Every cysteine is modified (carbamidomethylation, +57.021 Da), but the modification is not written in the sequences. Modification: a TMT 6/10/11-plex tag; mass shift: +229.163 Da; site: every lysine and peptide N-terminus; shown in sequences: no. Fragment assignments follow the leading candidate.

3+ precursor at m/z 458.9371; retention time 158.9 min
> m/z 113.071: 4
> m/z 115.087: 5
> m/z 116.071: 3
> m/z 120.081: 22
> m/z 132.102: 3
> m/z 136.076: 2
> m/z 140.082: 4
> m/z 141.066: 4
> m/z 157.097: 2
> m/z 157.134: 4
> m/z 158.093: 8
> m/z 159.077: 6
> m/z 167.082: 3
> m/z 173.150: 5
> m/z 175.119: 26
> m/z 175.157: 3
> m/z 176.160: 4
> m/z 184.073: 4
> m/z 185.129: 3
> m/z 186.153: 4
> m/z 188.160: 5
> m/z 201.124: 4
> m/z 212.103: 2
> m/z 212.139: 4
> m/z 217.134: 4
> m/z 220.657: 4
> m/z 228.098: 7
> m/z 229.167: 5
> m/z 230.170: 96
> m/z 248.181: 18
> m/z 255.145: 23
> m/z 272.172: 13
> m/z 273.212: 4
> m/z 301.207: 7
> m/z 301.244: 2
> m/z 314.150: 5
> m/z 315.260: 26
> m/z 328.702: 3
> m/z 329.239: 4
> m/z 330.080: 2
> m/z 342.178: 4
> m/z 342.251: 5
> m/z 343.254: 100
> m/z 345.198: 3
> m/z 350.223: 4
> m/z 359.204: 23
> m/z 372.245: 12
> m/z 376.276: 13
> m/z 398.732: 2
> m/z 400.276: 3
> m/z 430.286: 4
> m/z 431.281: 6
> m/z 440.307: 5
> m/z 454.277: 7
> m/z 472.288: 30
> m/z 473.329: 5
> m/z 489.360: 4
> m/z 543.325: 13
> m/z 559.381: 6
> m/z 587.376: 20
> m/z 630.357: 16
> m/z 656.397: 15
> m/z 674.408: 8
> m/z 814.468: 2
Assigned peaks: 120.081 -> F immonium | 141.066 -> SA-H2O internal | 157.134 -> AL-CO internal | 158.093 -> y1-NH3 | 159.077 -> SA internal | 175.119 -> y1 | 185.129 -> AL internal | 201.124 -> LS internal | 230.170 -> intact tag | 255.145 -> y2-NH3 | 272.172 -> y2 | 315.260 -> a1 | 342.178 -> y3-NH3 | 343.254 -> b1 | 359.204 -> y3 | 440.307 -> b2 | 454.277 -> y4-H2O | 472.288 -> y4 | 543.325 -> y5 | 559.381 -> a3 | 587.376 -> b3 | 630.357 -> y6 | 656.397 -> b4-H2O | 674.408 -> b4 | 814.468 -> b6-H2O
Peptide call: IPFSASALSPR
P(correct): 99%
Modified residues: only the fixed ones
Chemical formula: C60[13C]4H104N15[15N]O17
Backbone bonds with an ion: 10 of 10
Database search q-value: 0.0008
Protein match: Fe/B12 periplasmic-binding domain-containing protein (EMIHUDRAFT_54552, R1EBU0)
Precursor neutral mass: 1373.789 Da
Order not fixed by the main ion series: none

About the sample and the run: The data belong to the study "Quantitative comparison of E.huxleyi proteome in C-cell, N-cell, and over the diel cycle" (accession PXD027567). Material from Emiliania huxleyi was analysed. The digest was prepared with trypsin. Run on Q Exactive HF, fragmented with HCD.